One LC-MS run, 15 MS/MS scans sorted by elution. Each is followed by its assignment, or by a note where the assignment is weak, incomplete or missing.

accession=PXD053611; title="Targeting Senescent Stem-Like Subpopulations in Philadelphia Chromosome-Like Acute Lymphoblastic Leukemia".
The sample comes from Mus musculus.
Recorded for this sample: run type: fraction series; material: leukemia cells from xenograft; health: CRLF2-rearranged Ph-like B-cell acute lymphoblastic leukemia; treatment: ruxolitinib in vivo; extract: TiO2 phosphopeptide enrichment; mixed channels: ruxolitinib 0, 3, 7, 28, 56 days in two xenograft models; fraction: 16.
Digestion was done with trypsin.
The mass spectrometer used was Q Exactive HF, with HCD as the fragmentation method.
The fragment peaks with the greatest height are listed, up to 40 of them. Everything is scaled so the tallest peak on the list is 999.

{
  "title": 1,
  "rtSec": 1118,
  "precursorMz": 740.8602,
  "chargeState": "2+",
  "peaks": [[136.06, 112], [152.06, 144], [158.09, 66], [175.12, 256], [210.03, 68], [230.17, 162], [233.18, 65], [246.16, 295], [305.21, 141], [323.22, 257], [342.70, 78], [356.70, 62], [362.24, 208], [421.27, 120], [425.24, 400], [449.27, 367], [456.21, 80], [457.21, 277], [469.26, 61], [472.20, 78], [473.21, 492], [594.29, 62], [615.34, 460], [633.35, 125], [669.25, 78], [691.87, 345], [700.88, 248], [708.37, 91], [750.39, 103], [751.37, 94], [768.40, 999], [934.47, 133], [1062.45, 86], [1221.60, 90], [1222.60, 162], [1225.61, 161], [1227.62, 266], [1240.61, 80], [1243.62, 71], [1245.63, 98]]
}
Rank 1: [TMTpro]-GSPS[Phospho]PPQAEAR
Confidence in the match: 99%
Precursor error: +1.0 ppm
Matched intensity: 48%
Fragment annotation: y(1)-NH3 = 158.09 | y(1) = 175.12 | y(2) = 246.16 | whole tag = 305.21 | b(1) = 362.24 | a(2) = 421.27 | b(2) = 449.27 | int. PPQAEA = 594.29 | b(4)-H3PO4 = 615.34 | prec-H3PO4^2+ = 691.87 | y(7)-H2O = 750.39 | y(7)-NH3 = 751.37 | y(7) = 768.40 | y(9)-H3PO4 = 934.47

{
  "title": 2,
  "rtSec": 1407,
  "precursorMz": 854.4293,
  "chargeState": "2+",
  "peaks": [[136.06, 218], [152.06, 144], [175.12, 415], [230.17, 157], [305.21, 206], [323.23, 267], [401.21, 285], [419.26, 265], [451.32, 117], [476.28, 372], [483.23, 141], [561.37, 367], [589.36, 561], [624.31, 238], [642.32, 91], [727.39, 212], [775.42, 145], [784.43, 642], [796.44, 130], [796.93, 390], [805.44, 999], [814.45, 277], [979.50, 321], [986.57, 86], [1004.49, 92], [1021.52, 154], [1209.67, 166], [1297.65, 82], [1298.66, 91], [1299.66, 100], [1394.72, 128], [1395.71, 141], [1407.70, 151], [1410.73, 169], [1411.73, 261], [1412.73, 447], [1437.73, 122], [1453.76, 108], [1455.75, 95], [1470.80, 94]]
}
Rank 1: [TMTpro]-NGLPGSRPGS[Phospho]PER
Confidence in the match: 95%
Precursor error: +0.9 ppm
Matched intensity: 44%
Fragment annotation: y(1) = 175.12 | whole tag = 305.21 | y(3) = 401.21 | b(1) = 419.26 | b(2) = 476.28 | a(3) = 561.37 | b(3) = 589.36 | y(6)-H3PO4 = 624.31 | prec-H3PO4^2+ = 805.44 | b(7) = 986.57 | y(10)-H3PO4 = 1021.52 | b(10)-H3PO4 = 1209.67

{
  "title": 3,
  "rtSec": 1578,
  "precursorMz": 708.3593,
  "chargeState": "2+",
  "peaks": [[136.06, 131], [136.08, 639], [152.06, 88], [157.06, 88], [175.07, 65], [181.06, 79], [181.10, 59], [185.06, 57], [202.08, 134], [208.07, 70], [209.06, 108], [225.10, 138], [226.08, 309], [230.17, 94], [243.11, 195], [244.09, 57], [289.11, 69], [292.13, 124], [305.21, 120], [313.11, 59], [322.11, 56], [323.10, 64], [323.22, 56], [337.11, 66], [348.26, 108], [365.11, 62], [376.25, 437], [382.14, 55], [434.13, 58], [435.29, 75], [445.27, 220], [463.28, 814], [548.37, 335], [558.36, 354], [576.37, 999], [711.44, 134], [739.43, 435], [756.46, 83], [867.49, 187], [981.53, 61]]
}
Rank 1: [TMTpro]-ASIYQNQNSS
Confidence in the match: 98%
Precursor error: +1.9 ppm
Matched intensity: 75%
Fragment annotation: immonium Y = 136.08 | y(2)-H2O = 175.07 | int. NS = 202.08 | int. QN = 243.11 | y(3)-H2O = 289.11 | int. YQ = 292.13 | whole tag = 305.21 | a(1) = 348.26 | b(1) = 376.25 | a(2) = 435.29 | b(2)-H2O = 445.27 | b(2) = 463.28 | a(3) = 548.37 | b(3)-H2O = 558.36 | b(3) = 576.37 | a(4) = 711.44 | b(4) = 739.43 | b(5) = 867.49 | b(6) = 981.53

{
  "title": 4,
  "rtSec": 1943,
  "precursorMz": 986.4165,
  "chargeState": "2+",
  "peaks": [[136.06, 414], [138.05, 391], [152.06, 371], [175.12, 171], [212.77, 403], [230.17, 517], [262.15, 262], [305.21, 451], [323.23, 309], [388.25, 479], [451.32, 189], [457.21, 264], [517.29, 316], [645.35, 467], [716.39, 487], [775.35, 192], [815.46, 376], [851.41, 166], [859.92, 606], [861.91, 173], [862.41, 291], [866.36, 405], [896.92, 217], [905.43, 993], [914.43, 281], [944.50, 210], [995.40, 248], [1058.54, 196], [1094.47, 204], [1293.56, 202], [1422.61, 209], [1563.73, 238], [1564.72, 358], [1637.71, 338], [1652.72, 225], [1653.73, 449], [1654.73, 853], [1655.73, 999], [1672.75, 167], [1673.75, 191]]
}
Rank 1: [TMTpro]-M[Oxidation]EQAVENFNC[Carbamidomethyl]S[Phospho]RS
Confidence in the match: 90%
Precursor error: -0.2 ppm
Matched intensity: 28%
Fragment annotation: y(2) = 262.15 | whole tag = 305.21 | b(2)-CH4SO = 517.29 | b(3)-CH4SO = 645.35 | b(4)-CH4SO = 716.39 | b(5)-CH4SO = 815.46 | y(7)-H3PO4 = 866.36 | b(6)-CH4SO = 944.50 | y(8)-H3PO4 = 995.40 | b(7)-CH4SO = 1058.54 | y(9)-H3PO4 = 1094.47 | y(11)-H3PO4 = 1293.56 | y(12)-H3PO4 = 1422.61

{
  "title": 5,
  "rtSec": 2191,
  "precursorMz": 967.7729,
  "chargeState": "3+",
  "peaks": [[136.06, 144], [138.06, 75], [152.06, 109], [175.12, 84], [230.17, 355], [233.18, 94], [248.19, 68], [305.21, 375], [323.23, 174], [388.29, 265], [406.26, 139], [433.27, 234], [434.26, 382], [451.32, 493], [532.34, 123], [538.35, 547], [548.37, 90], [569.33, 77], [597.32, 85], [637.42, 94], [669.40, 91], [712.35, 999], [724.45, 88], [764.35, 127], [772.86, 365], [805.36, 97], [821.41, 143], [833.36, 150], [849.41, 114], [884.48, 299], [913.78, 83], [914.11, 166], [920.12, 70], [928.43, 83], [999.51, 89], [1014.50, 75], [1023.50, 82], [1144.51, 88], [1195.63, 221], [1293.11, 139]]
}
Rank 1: [TMTpro]-EYDHM[Oxidation]NGSRES[Phospho]PVDC[Carbamidomethyl]SVSK[TMTpro]
Confidence in the match: 80%
Next best: [TMTpro]-EYDHM[Oxidation]NGS[Phospho]RESPVDC[Carbamidomethyl]SVSK[TMTpro] (confidence 15%)
Fragment annotation (first sequence): whole tag = 305.21 | a(1) = 406.26 | b(1) = 434.26 | y(1) = 451.32 | y(2) = 538.35 | a(2) = 569.33 | b(2) = 597.32 | y(3) = 637.42 | b(3) = 712.35 | y(4) = 724.45 | a(4) = 821.41 | b(4) = 849.41 | y(5) = 884.48 | y(6) = 999.51 | y(8) = 1195.63

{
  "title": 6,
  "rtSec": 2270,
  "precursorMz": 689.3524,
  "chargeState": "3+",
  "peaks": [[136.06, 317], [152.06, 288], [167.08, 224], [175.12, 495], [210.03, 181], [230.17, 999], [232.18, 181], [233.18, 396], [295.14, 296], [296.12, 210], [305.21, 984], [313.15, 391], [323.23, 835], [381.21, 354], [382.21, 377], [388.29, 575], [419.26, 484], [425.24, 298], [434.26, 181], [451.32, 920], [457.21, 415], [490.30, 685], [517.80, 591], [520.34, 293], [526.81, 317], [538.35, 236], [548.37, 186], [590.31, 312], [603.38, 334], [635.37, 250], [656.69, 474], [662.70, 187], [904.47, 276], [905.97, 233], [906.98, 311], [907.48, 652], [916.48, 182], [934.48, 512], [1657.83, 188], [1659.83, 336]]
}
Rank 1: [TMTpro]-NALSEDSVGRDS[Phospho]K[TMTpro]
Confidence in the match: 40%
Next best: [TMTpro]-NALSEDS[Phospho]VGRDSK[TMTpro] (confidence 35%); [TMTpro]-NALS[Phospho]EDSVGRDSK[TMTpro] (confidence 20%)
Fragment annotation (first sequence): whole tag = 305.21 | b(1) = 419.26 | y(1) = 451.32 | b(2) = 490.30 | y(7)-H3PO4^2+ = 517.80 | y(2)-H3PO4 = 520.34 | b(3) = 603.38 | y(3)-H3PO4 = 635.37 | prec-H3PO4^3+ = 656.69 | b(6) = 934.48

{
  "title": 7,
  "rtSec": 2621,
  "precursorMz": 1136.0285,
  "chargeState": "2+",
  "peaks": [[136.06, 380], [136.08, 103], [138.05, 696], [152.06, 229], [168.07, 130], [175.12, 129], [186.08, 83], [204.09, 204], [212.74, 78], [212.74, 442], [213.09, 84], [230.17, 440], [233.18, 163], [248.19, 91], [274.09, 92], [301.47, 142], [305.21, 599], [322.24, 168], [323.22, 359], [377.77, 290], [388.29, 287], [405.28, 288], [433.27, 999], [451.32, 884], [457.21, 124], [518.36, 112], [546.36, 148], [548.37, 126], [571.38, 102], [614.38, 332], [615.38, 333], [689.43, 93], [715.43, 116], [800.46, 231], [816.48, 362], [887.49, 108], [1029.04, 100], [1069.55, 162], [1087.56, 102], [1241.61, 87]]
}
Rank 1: [TMTpro]-QLS[Phospho]GQSTS[Phospho]SDTTYK[TMTpro]
Confidence in the match: 45%
Next best: [TMTpro]-QLS[Phospho]GQSTSS[Phospho]DTTYK[TMTpro] (confidence 45%); [TMTpro]-QLS[Phospho]GQST[Phospho]SSDTTYK[TMTpro] (confidence 5%)
Fragment annotation (first sequence): immonium Y = 136.08 | whole tag = 305.21 | a(1) = 405.28 | b(1) = 433.27 | y(1) = 451.32 | a(2) = 518.36 | b(2) = 546.36 | y(2) = 614.38 | b(3)-H3PO4 = 615.38 | y(3) = 715.43 | b(5)-H3PO4 = 800.46 | y(4) = 816.48 | b(6)-H3PO4 = 887.49 | y(7)-H3PO4 = 1087.56

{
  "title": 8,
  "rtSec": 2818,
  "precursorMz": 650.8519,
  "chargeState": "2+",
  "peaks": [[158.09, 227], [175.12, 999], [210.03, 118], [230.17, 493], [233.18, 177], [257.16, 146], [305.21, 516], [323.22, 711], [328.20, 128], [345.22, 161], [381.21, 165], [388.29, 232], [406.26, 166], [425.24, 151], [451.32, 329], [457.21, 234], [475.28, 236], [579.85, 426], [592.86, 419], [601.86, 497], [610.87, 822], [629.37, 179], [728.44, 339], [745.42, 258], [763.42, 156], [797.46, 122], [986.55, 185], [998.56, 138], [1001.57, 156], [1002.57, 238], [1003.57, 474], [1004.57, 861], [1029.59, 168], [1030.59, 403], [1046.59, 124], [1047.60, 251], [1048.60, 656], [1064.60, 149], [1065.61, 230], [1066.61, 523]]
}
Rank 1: [TMTpro]-TS[Phospho]VGNIAVR
Confidence in the match: 99%
Precursor error: +1.5 ppm
Matched intensity: 31%
Fragment annotation: y(1)-NH3 = 158.09 | y(1) = 175.12 | y(2)-NH3 = 257.16 | whole tag = 305.21 | y(3)-NH3 = 328.20 | y(3) = 345.22 | b(1) = 406.26 | b(2)-H3PO4 = 475.28 | prec-H3PO4^2+ = 601.86 | y(6) = 629.37 | y(7) = 728.44 | b(5)-H3PO4 = 745.42 | y(8)-H3PO4 = 797.46

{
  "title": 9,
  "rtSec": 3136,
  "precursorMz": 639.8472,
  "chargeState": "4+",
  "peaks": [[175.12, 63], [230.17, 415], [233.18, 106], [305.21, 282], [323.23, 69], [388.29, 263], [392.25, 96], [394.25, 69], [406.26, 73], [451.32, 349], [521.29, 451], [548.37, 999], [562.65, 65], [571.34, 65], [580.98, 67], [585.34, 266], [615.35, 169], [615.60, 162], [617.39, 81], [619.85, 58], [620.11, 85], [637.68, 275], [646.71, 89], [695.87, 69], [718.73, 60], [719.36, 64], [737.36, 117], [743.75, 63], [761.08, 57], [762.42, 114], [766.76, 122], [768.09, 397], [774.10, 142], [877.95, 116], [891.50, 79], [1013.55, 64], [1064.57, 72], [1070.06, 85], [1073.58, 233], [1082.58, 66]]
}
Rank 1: [TMTpro]-TDSEK[TMTpro]PFRGSQS[Phospho]PK[TMTpro]
Confidence in the match: 95%
Next best: [TMTpro]-TDSEK[TMTpro]PFRGS[Phospho]QSPK[TMTpro] (confidence 5%)
Precursor error: +1.2 ppm
Matched intensity: 45%
Fragment annotation (first sequence): whole tag = 305.21 | b(1) = 406.26 | y(1) = 451.32 | b(2) = 521.29 | y(2) = 548.37 | b(5)^2+ = 585.34 | prec-H3PO4^4+ = 615.35 | prec-H3PO4^4+ iso1 = 615.60 | y(3)-H3PO4 = 617.39 | b(4) = 737.36

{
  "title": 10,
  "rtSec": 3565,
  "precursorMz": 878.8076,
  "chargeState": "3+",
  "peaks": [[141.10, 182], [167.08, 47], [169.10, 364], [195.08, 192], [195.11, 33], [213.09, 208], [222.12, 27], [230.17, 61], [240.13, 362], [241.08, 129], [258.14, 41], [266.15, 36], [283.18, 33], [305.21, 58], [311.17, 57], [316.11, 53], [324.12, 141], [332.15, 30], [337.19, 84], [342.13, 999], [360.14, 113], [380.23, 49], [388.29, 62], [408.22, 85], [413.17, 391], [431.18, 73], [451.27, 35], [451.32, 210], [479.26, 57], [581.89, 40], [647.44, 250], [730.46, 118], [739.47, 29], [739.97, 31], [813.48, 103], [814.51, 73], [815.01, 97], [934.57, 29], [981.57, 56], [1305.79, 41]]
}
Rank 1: [Acetyl]-SETAPAAPAAPAPAEK[TMTpro]T[Phospho]PVK[TMTpro]
Confidence in the match: 90%
Precursor error: +1.8 ppm
Matched intensity: 75%
Fragment annotation: int. AP-CO = 141.10 | int. AP = 169.10 | int. APA = 240.13 | b(2)-H2O = 241.08 | int. PAP = 266.15 | whole tag = 305.21 | int. APAA = 311.17 | a(3) = 332.15 | int. PAAP = 337.19 | b(3)-H2O = 342.13 | b(3) = 360.14 | int. PAAPA = 408.22 | b(4)-H2O = 413.17 | b(4) = 431.18 | y(1) = 451.32 | int. PAAPAA = 479.26 | y(5)-H3PO4^2+ = 581.89 | y(3) = 647.44 | y(8)-H3PO4^2+ = 730.46 | y(10)-H3PO4^2+ = 814.51 | y(10)-H3PO4^2+ iso1 = 815.01

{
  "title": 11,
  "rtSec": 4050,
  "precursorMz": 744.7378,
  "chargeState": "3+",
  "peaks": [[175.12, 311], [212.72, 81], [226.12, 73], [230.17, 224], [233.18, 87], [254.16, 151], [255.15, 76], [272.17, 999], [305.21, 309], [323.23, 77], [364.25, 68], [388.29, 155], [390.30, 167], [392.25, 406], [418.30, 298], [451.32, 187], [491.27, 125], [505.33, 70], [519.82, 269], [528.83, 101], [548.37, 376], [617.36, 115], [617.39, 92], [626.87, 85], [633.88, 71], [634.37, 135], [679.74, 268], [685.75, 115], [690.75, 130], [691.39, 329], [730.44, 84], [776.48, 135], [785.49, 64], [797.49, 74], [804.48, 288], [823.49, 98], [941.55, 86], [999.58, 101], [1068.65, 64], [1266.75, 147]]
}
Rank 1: [TMTpro]-ISEGLPTPTK[TMTpro]M[Oxidation]T[Phospho]PR
Confidence in the match: 75%
Next best: [TMTpro]-ISEGLPT[Phospho]PTK[TMTpro]M[Oxidation]TPR (confidence 15%); [TMTpro]-ISEGLPTPT[Phospho]K[TMTpro]M[Oxidation]TPR (confidence 5%)
Fragment annotation (first sequence): y(1) = 175.12 | y(2)-H2O = 254.16 | y(2)-NH3 = 255.15 | y(2) = 272.17 | whole tag = 305.21 | a(1) = 390.30 | b(1) = 418.30 | b(2) = 505.33 | y(8)-H3PO4^2+ = 617.36 | b(3) = 634.37 | b(4) = 691.39 | a(5) = 776.48 | b(5) = 804.48

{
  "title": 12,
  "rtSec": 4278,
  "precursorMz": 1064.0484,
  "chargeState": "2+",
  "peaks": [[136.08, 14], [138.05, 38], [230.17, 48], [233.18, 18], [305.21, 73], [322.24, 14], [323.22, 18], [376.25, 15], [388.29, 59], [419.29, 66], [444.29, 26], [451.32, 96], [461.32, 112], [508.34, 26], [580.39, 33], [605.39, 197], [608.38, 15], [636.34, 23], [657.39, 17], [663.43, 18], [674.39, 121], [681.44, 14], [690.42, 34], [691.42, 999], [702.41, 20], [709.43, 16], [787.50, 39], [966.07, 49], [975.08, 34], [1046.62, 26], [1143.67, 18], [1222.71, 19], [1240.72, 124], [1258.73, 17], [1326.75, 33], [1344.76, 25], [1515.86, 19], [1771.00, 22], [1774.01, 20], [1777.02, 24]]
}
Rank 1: [TMTpro]-RFT[Phospho]PPSTALS[Phospho]PGK[TMTpro]
Confidence in the match: 95%
Precursor error: -0.0 ppm
Matched intensity: 68%
Fragment annotation: whole tag = 305.21 | y(1) = 451.32 | b(1) = 461.32 | y(2) = 508.34 | a(2) = 580.39 | y(3) = 605.39 | b(2) = 608.38 | b(3)-H3PO4 = 691.42 | y(5)-H3PO4 = 787.50 | y(8)-H3PO4 = 1046.62 | y(9)-H3PO4 = 1143.67 | y(10)-H3PO4 = 1240.72

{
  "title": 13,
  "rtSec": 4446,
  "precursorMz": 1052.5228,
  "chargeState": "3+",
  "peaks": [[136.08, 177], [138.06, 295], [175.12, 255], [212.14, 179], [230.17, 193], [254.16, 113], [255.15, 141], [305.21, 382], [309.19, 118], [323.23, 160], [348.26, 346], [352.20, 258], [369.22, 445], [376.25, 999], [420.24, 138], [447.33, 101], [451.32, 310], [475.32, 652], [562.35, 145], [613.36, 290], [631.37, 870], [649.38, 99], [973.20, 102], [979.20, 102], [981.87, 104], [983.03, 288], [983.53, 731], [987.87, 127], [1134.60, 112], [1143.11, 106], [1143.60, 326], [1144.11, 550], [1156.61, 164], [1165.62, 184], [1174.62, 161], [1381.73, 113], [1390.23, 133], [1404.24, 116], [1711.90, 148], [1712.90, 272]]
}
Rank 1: [TMTpro]-AVSS[Phospho]PPTS[Phospho]PRPGSAATISSSASNIVPPR
Confidence in the match: 40%
Next best: [TMTpro]-AVSSPPT[Phospho]S[Phospho]PRPGSAATISSSASNIVPPR (confidence 35%); another sequence or form (confidence 25%)
Fragment annotation (first sequence): y(1) = 175.12 | y(2)-H2O = 254.16 | y(2)-NH3 = 255.15 | whole tag = 305.21 | a(1) = 348.26 | y(3)-NH3 = 352.20 | y(3) = 369.22 | b(1) = 376.25 | a(2) = 447.33 | b(2) = 475.32 | b(3) = 562.35 | b(4)-H3PO4 = 631.37 | y(20)^2+ = 983.03 | y(14)-H2O = 1381.73 | y(18) = 1711.90 | y(18) iso1 = 1712.90

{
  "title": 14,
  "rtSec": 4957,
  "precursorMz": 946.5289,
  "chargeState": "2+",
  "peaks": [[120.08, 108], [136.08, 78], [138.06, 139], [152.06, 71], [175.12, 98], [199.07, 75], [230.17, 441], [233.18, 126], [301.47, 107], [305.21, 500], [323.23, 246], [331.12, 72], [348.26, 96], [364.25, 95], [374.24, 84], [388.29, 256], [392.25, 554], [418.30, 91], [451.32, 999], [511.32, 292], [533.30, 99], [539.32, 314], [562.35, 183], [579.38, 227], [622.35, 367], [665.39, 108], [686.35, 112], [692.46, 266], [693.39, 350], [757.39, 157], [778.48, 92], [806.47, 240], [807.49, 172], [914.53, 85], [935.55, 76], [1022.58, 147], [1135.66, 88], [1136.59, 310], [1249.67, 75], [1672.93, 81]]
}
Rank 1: [TMTpro]-SFM[Oxidation]ALSQDIQK[TMTpro]
Confidence in the match: 99%
Precursor error: +3.3 ppm
Matched intensity: 72%
Fragment annotation: immonium F = 120.08 | whole tag = 305.21 | int. SQD = 331.12 | a(1) = 364.25 | b(1) = 392.25 | y(1) = 451.32 | a(2) = 511.32 | b(2) = 539.32 | y(2)-NH3 = 562.35 | y(2) = 579.38 | b(3)-CH4SO = 622.35 | b(3) = 686.35 | y(3) = 692.46 | b(4)-CH4SO = 693.39 | b(4) = 757.39 | b(5)-CH4SO = 806.47 | y(4) = 807.49 | prec-CH4SO^2+ = 914.53 | y(5) = 935.55 | y(6) = 1022.58 | y(7) = 1135.66 | b(8)-CH4SO = 1136.59 | b(9)-CH4SO = 1249.67

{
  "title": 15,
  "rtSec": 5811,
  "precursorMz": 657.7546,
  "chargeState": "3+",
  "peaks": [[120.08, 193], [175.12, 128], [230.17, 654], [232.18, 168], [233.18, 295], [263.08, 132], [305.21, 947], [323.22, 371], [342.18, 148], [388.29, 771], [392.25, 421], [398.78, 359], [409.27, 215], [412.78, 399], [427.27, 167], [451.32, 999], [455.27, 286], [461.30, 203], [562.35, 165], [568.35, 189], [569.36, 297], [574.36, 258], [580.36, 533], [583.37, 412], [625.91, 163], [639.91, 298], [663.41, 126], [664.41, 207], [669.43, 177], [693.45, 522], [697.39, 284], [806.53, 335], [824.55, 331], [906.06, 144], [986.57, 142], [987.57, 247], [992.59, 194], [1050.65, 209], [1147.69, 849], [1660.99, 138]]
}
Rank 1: [TMTpro]-SK[TMTpro]PPFLLEK[TMTpro]
Confidence in the match: 99%
Precursor error: +1.7 ppm
Matched intensity: 55%
Fragment annotation: immonium F = 120.08 | whole tag = 305.21 | int. PPF = 342.18 | b(1) = 392.25 | b(2)^2+ = 412.78 | y(1) = 451.32 | int. PPFL = 455.27 | b(3)^2+ = 461.30 | y(2)-H2O = 562.35 | int. PPFLL = 568.35 | y(7)^2+ = 574.36 | y(2) = 580.36 | b(5)^2+ = 583.37 | b(6)^2+ = 639.91 | y(3) = 693.45 | int. PPFLLE = 697.39 | y(4) = 806.53 | b(2) = 824.55 | y(6) = 1050.65